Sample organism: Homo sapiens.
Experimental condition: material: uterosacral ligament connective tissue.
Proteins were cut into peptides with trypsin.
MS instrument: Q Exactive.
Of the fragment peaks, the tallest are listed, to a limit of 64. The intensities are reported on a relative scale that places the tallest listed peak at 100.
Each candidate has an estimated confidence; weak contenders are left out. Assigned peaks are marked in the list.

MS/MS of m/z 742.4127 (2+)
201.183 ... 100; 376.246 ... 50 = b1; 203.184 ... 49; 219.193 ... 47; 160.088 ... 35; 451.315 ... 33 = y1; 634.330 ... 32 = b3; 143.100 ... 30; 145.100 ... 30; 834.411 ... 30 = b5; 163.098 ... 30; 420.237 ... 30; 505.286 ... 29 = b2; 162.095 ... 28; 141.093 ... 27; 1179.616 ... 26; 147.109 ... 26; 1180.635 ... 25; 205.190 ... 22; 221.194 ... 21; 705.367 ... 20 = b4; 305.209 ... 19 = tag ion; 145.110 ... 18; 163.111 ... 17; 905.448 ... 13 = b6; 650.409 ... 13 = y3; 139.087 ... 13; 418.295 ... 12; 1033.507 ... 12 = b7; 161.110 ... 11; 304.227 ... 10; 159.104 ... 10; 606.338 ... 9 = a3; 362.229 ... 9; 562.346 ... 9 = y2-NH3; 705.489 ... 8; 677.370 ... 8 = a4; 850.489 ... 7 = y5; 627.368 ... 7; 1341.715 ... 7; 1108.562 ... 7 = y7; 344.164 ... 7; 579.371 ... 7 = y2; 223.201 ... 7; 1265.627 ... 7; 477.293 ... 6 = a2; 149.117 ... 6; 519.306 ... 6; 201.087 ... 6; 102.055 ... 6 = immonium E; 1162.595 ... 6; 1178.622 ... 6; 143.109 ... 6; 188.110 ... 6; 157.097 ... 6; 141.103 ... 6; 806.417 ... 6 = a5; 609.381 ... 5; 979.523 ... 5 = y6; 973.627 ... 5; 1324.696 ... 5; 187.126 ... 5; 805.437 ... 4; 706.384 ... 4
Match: (itraq8)-AEEAEAQK(itraq8), probability 0.99
PTMs: an iTRAQ 8-plex tag on the N-terminus and an iTRAQ 8-plex tag on K8; Calculated mass: 1482.8139 Da; Mass error: -2.1 ppm; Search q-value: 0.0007; Protein match: Plectin (PLEC, Q15149); Position in protein: 1619-1626; Protein's organism: Homo sapiens; Neutral mass: 1482.811 Da; Residues whose order the peaks leave open: none